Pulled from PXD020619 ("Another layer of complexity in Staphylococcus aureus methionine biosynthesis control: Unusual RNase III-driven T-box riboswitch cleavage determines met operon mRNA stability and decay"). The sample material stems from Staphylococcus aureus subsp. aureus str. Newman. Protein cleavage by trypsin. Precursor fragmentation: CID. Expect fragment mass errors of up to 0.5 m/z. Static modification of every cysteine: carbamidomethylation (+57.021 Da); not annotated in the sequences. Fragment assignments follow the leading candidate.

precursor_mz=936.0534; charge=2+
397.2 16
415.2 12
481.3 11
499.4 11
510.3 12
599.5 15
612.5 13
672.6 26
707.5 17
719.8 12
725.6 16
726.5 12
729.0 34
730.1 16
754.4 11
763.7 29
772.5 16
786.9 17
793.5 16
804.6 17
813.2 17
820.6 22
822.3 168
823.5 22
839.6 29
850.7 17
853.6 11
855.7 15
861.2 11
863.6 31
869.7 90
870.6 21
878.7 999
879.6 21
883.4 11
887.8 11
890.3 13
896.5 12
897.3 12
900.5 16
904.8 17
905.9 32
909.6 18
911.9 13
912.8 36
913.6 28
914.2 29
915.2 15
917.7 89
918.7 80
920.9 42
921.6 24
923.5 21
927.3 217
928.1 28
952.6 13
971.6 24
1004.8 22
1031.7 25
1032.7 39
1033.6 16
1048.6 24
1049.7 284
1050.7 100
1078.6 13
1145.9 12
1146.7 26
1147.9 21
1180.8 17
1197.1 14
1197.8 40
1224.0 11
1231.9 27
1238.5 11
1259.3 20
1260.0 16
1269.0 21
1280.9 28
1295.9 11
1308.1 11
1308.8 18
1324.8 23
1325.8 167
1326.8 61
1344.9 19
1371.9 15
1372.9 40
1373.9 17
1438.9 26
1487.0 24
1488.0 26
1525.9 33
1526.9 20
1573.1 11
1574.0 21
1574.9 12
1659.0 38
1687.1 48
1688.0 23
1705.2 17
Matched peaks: {"y7": 839.6, "y9": 1049.7, "y12 2+": 672.6, "y13 2+": 729.0, "y15 2+": 822.3, "y16 2+": 878.7, "b11": 1146.7, "b13": 1372.9, "b14": 1487.0, "b15": 1574.0, "b16": 1687.1, "y9-H2O": 1031.7, "y10-H2O": 1197.8, "y11-H2O": 1269.0, "y12-H2O": 1325.8, "y13-H2O": 1438.9, "y14-H2O": 1525.9, "y16-H2O 2+": 869.7, "a12": 1231.9, "a16": 1659.0, "precursor-H2O 2+": 927.3, "y9 M+1": 1050.7, "b11 M+1": 1147.9, "b13 M+1": 1373.9, "b14 M+1": 1488.0, "y14-H2O M+1": 1526.9, "b15 M+1": 1574.9, "b16 M+1": 1688.0}
Best match: DIVSIGAR(+10)PINLLNSLR(+10)
Match confidence: firm
Elemental formula: C69[13C]12H143N17[15N]8O24; Theoretical neutral mass: 1870.0903 Da; Explained intensity: 64%; Bonds covered: 11 of 16; From protein: Phosphoribosylformylglycinamidine synthase subunit PurL (purL, A6QFS7); Taxon: Staphylococcus aureus